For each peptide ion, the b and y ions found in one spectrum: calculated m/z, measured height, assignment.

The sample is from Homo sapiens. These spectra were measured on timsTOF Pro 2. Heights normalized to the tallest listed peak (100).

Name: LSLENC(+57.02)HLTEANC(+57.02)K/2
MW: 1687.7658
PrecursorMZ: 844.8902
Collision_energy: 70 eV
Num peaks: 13
307.143 75 y(2)
443.250 46 b(4)
492.223 76 y(4)
557.293 73 b(5)
621.266 91 y(5)
722.314 73 y(6)
835.398 100 y(7)
854.383 65 b(7)
972.457 61 y(8)
1132.487 64 y(9)
1246.530 95 y(10)
1375.573 11 y(11)
1488.657 44 y(12)

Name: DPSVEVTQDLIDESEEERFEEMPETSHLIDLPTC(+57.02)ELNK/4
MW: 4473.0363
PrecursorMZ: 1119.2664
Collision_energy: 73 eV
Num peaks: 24
213.087 50 b(2)
261.156 56 y(2)
300.119 68 b(3)
374.240 51 y(3)
399.187 55 b(4)
503.282 56 y(4)
528.230 44 b(5)
627.298 40 b(6)
663.313 37 y(5)
728.346 84 b(7)
764.361 29 y(6)
820.919 73 y(14)²⁺
856.405 50 b(8)
861.413 100 y(7)
933.967 74 y(16)²⁺
971.432 9 b(9)
974.498 43 y(8)
999.487 38 y(17)²⁺
1084.516 26 b(10)
1089.525 11 y(9)
1128.530 21 y(19)²⁺
1202.609 21 y(10)
1452.752 10 y(12)
1636.725 46 b(28)²⁺

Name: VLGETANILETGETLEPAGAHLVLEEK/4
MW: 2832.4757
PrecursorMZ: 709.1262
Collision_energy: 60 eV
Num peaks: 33
270.181 48 b(3)
276.155 82 y(2)
405.198 70 y(3)
498.280 84 y(9)²⁺
500.271 72 b(5)
518.282 77 y(4)
533.798 56 y(10)²⁺
571.309 100 b(6)
582.325 84 y(11)²⁺
617.350 56 y(5)
646.846 64 y(12)²⁺
685.352 45 b(7)
703.388 51 y(13)²⁺
730.435 82 y(6)
798.436 49 b(8)
818.433 70 y(15)²⁺
846.944 51 y(16)²⁺
867.493 59 y(7)
897.468 56 y(17)²⁺
911.520 11 b(9)
938.531 87 y(8)
995.552 22 y(9)
1018.531 40 y(19)²⁺
1040.562 11 b(10)
1066.589 21 y(10)
1158.608 49 b(23)²⁺
1163.642 99 y(11)
1279.671 46 b(25)²⁺
1292.684 51 y(12)
1327.674 58 b(13)
1405.769 45 y(13)
1506.816 13 y(14)
1692.880 59 y(16)

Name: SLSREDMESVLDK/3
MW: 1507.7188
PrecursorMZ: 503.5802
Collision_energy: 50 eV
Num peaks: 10
262.140 100 y(2)
375.224 65 y(3)
444.257 29 b(4)
561.324 31 y(5)
573.299 48 b(5)
688.326 63 b(6)
690.367 50 y(6)
819.367 27 b(7)
948.409 33 b(8)
1035.441 26 b(9)

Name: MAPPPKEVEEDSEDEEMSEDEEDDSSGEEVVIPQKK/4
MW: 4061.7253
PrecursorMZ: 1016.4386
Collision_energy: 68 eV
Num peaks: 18
275.208 41 y(2)
403.266 51 y(3)
500.319 100 y(4)
613.403 29 y(5)
712.472 23 y(6)
811.540 28 y(7)
830.407 43 y(15)²⁺
842.356 67 b(15)²⁺
894.929 38 y(16)²⁺
940.583 54 y(8)
952.442 17 y(17)²⁺
1015.914 63 b(18)²⁺
1016.963 41 y(18)²⁺
1060.479 70 y(19)²⁺
1108.534 42 b(10)
1126.000 54 y(20)²⁺
1439.636 34 b(13)
1530.765 43 y(14)

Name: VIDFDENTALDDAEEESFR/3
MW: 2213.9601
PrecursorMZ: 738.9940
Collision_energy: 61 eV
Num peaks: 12
328.187 52 b(3)
409.219 43 y(3)
538.262 100 y(4)
667.305 100 y(5)
796.347 75 y(6)
867.384 33 y(7)
934.415 65 b(8)
944.398 34 y(16)²⁺
982.411 26 y(8)
1097.438 90 y(9)
1210.522 22 y(10)
1281.559 48 y(11)

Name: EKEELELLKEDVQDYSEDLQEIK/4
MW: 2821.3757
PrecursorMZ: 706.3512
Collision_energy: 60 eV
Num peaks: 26
258.145 73 b(2)
260.197 46 y(2)
387.187 75 b(3)
389.239 31 y(3)
516.230 74 b(4)
517.298 100 y(4)
556.814 36 b(9)²⁺
629.314 61 b(5)
630.382 28 y(5)
678.848 61 b(11)²⁺
728.383 38 b(12)²⁺
745.409 78 y(6)
758.357 51 b(6)
849.925 64 b(14)²⁺
871.441 47 b(7)
874.452 76 y(7)
961.484 88 y(8)
984.525 40 b(8)
1039.494 45 b(17)²⁺
1112.620 65 b(9)
1124.547 53 y(9)
1239.574 37 y(10)
1241.662 36 b(10)
1356.689 13 b(11)
1455.758 10 b(12)
1698.843 32 b(14)

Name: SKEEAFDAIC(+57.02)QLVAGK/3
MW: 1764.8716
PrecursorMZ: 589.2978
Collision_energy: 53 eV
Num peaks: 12
204.134 66 y(2)
275.171 76 y(3)
374.240 87 y(4)
388.210 100 y(7)²⁺
487.324 71 y(5)
545.257 59 b(5)
692.325 58 b(6)
775.413 66 y(7)
807.352 69 b(7)
878.389 89 b(8)
959.534 58 y(9)
1279.562 54 b(11)